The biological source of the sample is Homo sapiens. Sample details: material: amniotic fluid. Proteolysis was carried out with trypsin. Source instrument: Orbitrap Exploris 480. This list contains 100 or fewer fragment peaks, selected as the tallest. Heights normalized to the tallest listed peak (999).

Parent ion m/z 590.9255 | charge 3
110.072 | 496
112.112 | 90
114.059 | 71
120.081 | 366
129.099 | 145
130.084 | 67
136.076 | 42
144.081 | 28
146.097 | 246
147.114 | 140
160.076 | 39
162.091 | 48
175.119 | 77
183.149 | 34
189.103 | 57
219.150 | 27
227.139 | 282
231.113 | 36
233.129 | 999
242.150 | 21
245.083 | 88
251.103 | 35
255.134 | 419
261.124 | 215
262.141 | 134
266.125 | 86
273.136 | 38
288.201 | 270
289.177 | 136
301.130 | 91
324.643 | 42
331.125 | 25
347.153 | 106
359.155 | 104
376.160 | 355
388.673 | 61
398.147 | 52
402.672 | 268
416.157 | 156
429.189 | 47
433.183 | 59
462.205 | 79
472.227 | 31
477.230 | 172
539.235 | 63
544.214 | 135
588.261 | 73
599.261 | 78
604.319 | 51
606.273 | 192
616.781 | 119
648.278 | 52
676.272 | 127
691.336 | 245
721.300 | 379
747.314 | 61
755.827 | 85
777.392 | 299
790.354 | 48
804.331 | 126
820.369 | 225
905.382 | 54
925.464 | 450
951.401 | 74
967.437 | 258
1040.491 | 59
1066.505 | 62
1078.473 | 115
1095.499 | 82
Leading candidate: [Delta:H(2)C(2)]-SFDYHQFVDETNDK
Estimated confidence: 85%
Lower-ranked matches: none close
Modifications: an acetaldehyde adduct on the N-terminus; Theoretical neutral mass: 1769.7533 Da; Bonds covered: 10 of 13; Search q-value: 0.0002; Protein: Apolipoprotein B-100 (APOB, P04114); Protein positions: 2429-2442; Measured neutral mass: 1769.755 Da; Order not fixed by the main ion series: S1-F2, D3-Y4, T11-N12
Fragment matches: 147.114: y1, 262.141: y2, 477.230: y4, 606.273: y5, 721.300: y6, 820.369: y7, 967.437: y8, 1095.499: y9, 616.781: y10^2, 755.827: y12^2, 261.124: b2, 676.272: b5, 804.331: b6, 402.672: b6^2, 951.401: b7, 130.084: y1-17, 359.155: y3-17, 588.261: y5-18, 1078.473: y9-17, 747.314: y12-17^2, 233.129: a2, 648.278: a5, 266.125: int(HQ), 273.136: int(YH-28), 301.130: int(YH), 331.125: int(TND), 416.157: int(DYH), 429.189: int(YHQ), 544.214: int(DYHQ), 110.072: imm(H), 120.081: imm(F), 136.076: imm(Y)